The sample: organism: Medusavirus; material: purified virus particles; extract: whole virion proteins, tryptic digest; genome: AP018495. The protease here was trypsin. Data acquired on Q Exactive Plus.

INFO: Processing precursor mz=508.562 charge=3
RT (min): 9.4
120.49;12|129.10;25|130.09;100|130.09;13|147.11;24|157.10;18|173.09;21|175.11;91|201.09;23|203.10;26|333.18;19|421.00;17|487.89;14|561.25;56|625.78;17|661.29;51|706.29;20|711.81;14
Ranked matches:
1. TTAESAEKEEDGEK (99%)
PTMs: none | Chemical formula: C60H98N16O30 | Explained intensity: 87% | Bond coverage: 7 of 13 | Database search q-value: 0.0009
Interpreted peaks: 129.10: y1-H2O, 130.09: y1-NH3, 147.11: y1, 173.09: int(TA), 175.11: a2, 201.09: int(AE), 203.10: b2, 333.18: y3, 561.25: b6, 625.78: y11 2+, 661.29: y12 2+, 706.29: y6, 711.81: y13 2+